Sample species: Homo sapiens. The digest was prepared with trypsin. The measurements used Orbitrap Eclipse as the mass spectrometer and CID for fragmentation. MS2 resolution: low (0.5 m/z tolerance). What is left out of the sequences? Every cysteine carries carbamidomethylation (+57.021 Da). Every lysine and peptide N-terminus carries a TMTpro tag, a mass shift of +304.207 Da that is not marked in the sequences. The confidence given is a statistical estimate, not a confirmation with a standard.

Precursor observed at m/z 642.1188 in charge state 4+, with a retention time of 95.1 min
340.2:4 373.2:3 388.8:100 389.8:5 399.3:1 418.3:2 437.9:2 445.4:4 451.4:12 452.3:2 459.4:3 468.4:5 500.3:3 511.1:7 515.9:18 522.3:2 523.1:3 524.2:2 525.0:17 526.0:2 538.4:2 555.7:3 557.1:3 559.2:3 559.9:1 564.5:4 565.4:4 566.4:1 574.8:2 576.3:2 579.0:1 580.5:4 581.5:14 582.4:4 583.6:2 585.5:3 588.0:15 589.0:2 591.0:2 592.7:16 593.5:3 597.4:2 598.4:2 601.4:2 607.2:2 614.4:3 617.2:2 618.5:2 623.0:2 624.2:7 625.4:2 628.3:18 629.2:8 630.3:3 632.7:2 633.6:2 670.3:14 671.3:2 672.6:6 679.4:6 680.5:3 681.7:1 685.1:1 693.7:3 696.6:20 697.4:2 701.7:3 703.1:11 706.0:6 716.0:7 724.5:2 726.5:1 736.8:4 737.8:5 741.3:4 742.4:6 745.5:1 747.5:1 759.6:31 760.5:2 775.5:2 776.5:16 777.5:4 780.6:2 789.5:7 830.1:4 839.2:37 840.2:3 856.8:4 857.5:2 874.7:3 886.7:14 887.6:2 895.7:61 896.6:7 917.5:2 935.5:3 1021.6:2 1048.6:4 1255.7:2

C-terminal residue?
Lysine (K).

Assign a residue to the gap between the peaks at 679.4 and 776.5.
Peak-to-peak difference 97.1; matches proline (P), residue mass 97.1.

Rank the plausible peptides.
IFPGDTILETGEVIPPMK [99%]

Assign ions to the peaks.
| m/z | ion |
|---|---|
| 388.8 | y4(2+) |
| 451.4 | y1 |
| 452.3 | y1 isotope |
| 525.0 | b7(2+) |
| 581.5 | b8(2+) |
| 588.0 | y8(2+) |
| 679.4 | y3 |
| 680.5 | y3 isotope |
| 696.6 | b10(2+) |
| 703.1 | y10(2+) |
| 759.6 | y11(2+) |
| 776.5 | y4 |
| 777.5 | y4 isotope |
| 839.2 | b13(2+) |
| 886.7 | b14-18(2+) |
| 895.7 | b14(2+) |
| 935.5 | b6 |
| 1048.6 | b7 |